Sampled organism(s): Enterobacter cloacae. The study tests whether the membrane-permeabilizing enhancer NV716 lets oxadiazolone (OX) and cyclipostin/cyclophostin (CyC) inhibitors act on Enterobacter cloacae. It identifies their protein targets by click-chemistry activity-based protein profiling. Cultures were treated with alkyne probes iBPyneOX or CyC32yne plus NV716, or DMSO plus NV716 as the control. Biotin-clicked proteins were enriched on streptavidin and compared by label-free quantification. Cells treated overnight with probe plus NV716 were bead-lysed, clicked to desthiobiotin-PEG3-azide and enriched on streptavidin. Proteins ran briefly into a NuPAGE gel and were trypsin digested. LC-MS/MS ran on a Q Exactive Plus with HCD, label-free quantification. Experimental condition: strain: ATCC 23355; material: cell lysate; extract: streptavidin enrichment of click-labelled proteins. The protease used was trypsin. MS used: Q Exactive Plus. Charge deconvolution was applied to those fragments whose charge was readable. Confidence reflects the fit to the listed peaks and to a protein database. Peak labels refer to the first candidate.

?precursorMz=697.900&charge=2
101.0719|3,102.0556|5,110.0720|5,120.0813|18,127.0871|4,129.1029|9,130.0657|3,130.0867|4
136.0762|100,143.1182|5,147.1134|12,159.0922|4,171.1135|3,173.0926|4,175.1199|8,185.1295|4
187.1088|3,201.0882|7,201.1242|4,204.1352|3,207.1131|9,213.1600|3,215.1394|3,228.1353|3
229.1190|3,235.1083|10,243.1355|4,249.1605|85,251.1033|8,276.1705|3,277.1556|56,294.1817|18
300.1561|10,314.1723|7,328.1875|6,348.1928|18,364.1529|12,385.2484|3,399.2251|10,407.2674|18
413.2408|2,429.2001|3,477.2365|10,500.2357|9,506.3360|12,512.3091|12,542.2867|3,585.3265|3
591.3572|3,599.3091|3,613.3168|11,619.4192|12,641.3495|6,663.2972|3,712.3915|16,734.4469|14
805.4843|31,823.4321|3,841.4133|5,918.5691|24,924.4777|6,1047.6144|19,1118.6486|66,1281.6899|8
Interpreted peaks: 147.11 y1, 294.18 y2, 407.27 y3, 506.34 y4, 619.42 y5, 734.45 y6, 805.48 y7, 918.57 y8, 1047.61 y9, 1118.65 y10, 277.16 b2, 348.19 b3, 477.24 b4, 129.10 y1-H2O, 130.09 y1-NH3, 276.17 y2-H2O, 249.16 a2, 173.09 AE-CO internal, 185.13 LA internal, 201.09 AE internal, 201.12 DI-CO internal, 207.11 YA-CO internal, 213.16 IV internal, 215.14 EL-CO internal, 229.12 DI internal, 235.11 YA internal, 243.14 EL internal, 300.16 LAD internal, 314.17 AEL internal, 328.19 DIV internal, 364.15 YAE internal, 399.23 ADIV internal, 413.24 LADI internal, 429.20 ELAD internal, 102.06 imm E, 120.08 imm F, 136.08 imm Y
Best candidate: IYAELADIVIFK [99%]
Chemical formula: C68H107N13O18 | Calculated mass: 1393.7857 Da | Intensity explained: 81% | Bond coverage: 10 of 11 | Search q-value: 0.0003 | Protein: Uncharacterized protein (HWQ14_02115, A0A7H8U9J0) | Protein's organism: Enterobacter cloacae | Observed mass: 1393.785 Da | Order taken from the database: I1-Y2